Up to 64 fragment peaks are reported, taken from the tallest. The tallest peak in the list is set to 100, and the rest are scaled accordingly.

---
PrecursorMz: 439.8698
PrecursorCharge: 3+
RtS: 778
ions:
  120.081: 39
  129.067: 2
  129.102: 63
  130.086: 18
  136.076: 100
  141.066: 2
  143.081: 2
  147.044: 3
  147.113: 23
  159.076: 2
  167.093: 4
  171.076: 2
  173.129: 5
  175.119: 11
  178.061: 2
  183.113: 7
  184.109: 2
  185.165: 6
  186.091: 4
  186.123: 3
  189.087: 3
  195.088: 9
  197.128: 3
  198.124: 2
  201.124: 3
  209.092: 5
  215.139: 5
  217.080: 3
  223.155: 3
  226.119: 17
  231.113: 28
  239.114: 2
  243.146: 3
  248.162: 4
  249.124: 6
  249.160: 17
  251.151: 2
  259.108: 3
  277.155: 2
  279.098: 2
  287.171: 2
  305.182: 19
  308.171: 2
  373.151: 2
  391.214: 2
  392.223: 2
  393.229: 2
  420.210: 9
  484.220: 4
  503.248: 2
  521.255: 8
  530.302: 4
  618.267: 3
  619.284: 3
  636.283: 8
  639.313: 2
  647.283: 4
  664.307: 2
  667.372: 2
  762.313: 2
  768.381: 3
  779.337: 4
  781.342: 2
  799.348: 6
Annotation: {"147.113": "y1", "248.162": "y2", "305.182": "y3", "420.210": "y4", "521.255": "y5", "636.283": "y6", "799.348": "y7", "129.102": "y1-H2O", "130.086": "y1-NH3", "287.171": "y3-H2O", "503.248": "y5-H2O", "618.267": "y6-H2O", "781.342": "y7-H2O", "259.108": "b2-H2O", "373.151": "b3-H2O", "664.307": "b5-H2O", "779.337": "b6-H2O", "249.124": "a2", "141.066": "internal GT-H2O", "159.076": "internal GT", "189.087": "internal DT-CO", "217.080": "internal DT", "243.146": "internal NK", "279.098": "internal YD", "120.081": "imm F", "136.076": "imm Y"}
Putative peptide: EFNKYDTDGTK
Confidence: almost certain, 99%
Molecular formula: C57H84N14O22; Precursor error: -0.7 ppm; Explained intensity: 64%; Backbone bonds with an ion: 7 of 10; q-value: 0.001; Protein match: Actin-related protein 3 (ACTR3, Q90WD0); Position in protein: 241-251; Order taken from the database: E1-K4

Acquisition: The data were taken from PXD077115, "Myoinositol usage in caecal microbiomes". The biological source of the sample is Gallus gallus. Sample conditions: material: enrichment culture cell pellet from caecal digesta; treatment: 13C-labelled myo-inositol, 1 mM; dose: 1 mM; time: 8 hour incubation; medium: anaerobic minimal medium, 39 °C. Protease used: trypsin. MS2 spectra: HCD, acquired on Q Exactive HF.